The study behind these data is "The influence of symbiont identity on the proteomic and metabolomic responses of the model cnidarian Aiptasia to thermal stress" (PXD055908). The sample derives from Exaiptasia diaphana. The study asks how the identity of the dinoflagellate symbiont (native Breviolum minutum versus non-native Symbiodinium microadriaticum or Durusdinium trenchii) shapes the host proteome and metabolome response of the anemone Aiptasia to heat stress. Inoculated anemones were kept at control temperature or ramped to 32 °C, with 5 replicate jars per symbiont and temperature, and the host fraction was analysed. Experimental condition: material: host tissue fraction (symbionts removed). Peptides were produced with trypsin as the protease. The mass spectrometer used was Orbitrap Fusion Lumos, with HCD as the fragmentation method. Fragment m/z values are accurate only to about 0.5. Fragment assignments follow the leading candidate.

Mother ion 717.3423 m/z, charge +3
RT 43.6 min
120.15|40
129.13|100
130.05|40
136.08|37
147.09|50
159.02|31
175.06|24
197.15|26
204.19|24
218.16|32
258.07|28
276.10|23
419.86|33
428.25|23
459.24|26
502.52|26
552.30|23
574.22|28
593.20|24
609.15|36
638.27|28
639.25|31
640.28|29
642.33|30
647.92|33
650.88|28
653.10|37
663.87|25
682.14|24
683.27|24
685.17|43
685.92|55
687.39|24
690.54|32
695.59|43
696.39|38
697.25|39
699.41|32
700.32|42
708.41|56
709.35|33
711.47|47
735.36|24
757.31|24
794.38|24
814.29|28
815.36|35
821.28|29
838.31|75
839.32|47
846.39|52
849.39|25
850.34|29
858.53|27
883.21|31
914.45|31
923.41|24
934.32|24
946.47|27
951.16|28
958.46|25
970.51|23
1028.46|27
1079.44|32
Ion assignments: 147.09 is y1 +K, 218.16 is y2 +A, 459.24 is y4 +LQ, 574.22 is y5 +D, 687.39 is y6 +I, 850.34 is y7 +Y, 1079.44 is y9 +ND, 609.15 is y10++ +H, 794.38 is y13++ +EEL, 858.53 is y14++ +K, 923.41 is y15++ +E, 821.28 is b7, 934.32 is b8 +L, 593.20 is b10++ +HN, 650.88 is b11++ +D, 846.39 is b14++ +YID, 129.13 is y1-H2O, 120.15 is a1, 711.47 is parent-H2O+++, 136.08 is imm. Y
Proposed peptides: {"M[Oxidation]SAEKEELHNDYIDLQAK": "very strong"}
PTMs: oxidation on M1
Formula: C91H144N24O34S
Calculated monoisotopic mass: 2148.9997 Da
Precursor error: +2.5 ppm
Bonds covered: 13 of 17
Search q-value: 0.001